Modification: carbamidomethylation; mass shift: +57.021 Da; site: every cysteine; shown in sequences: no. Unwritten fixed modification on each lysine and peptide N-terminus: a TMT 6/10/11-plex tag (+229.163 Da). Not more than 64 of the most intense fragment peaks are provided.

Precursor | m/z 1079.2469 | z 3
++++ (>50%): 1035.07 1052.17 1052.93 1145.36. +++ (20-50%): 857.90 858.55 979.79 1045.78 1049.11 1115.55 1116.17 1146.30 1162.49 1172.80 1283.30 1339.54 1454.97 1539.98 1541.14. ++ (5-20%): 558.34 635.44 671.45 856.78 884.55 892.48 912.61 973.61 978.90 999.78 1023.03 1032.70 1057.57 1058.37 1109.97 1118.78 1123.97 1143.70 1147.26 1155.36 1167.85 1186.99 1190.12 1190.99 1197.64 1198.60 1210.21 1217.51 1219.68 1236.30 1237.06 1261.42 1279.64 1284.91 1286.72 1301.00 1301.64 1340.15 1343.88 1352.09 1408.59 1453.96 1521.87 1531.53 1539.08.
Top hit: VTQILQSPAFREDLECLIQEQMK isolated at M+1
ID confidence: toss-up
Lower-ranked matches: VTQILQSPAFREDLECLIQ(+0.98)EQMK (long shot)
Deamidation and a 13C precursor both add about 1 Da.
Precursor neutral mass: 3234.719 Da (M+1 peak)
Interpreted peaks under the best match:
* 558.34 = b3
* 635.44 = y3
* 671.45 = b4
* 857.90 = b13^2
* 892.48 = y5
* 912.61 = b6
* 978.90 = b15^2
* 999.78 = b7
* 1115.55 = b17^2
* 1118.78 = y7 or y16^2
* 1167.85 = b9
* 1236.30 = b19^2
* 1301.00 = b20^2
* 1339.54 = y20^2
* 1453.96 = y22^2

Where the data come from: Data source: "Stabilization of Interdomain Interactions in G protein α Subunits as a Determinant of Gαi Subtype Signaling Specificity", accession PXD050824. Sample source (organism): Homo sapiens. Protein digestion was performed with trypsin. Instrument used: Orbitrap Fusion. Fragmentation used: CID. The fragment scans are low resolution (about ±0.5 m/z).